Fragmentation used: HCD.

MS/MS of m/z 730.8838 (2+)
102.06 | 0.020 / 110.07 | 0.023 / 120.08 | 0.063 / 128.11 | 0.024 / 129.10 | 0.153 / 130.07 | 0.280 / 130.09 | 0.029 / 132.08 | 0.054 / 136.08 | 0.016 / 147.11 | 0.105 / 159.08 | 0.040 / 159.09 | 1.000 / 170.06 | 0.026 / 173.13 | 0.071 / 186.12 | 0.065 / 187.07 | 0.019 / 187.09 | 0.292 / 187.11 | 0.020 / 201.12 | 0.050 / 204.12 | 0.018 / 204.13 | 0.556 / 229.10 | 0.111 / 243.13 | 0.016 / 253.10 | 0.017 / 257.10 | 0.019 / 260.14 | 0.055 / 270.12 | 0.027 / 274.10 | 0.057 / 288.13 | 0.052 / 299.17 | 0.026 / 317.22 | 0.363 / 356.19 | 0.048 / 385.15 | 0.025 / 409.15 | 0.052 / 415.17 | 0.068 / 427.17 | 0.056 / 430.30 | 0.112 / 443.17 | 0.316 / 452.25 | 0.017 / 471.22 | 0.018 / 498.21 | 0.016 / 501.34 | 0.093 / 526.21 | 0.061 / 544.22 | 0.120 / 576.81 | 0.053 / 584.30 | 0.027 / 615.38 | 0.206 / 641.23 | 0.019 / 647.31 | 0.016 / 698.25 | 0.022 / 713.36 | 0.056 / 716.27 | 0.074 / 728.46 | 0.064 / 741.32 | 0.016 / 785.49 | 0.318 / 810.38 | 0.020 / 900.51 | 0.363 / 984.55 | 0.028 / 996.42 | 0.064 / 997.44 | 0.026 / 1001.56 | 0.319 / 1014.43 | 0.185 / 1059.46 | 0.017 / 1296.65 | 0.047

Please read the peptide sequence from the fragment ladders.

The precursor's neutral mass is 1459.753 Da, given m/z 730.8838 and charge 2+.

For the y series, read from the C-terminus and start from water plus a proton (19.018):
y1 147.11: +128.09 = K
y2 204.13: +57.02 = G
y3 317.22: +113.09 = L/I
y4 430.30: +113.08 = L/I
y5 501.34: +71.04 = A
y6 615.38: +114.04 = N
y7 728.46: +113.08 = L/I
y8 785.49: +57.03 = G
y9 900.51: +115.02 = D
y10 1001.56: +101.05 = T
The last y ion falls 459.20 short of MH+, which corresponds to a gap, left open

Partial sequence: {459.20}TDGLNALLGK. Any L could be I.

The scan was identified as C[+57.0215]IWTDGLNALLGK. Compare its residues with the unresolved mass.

- C[+57.0215]IW: calculated 459.194, observed 459.20
Peptide mass: 1459.749 Da (calculated).

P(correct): 0.99
What each peak is: y1-H2O = 129.10, y1-NH3 = 130.09, y1 = 147.11, immonium W = 159.09, y2-H2O = 186.12, y2-NH3 = 187.11, y2 = 204.13, int(WT-CO) = 260.14, int(WT-H2O) = 270.12, int(TDG) = 274.10, int(WT) = 288.13, int(LNA) = 299.17, y3 = 317.22, int(GLNA) = 356.19, y4 = 430.30, y5 = 501.34, y6 = 615.38, y7 = 728.46, y8 = 785.49, y9 = 900.51, y10 = 1001.56, b9-NH3 = 1014.43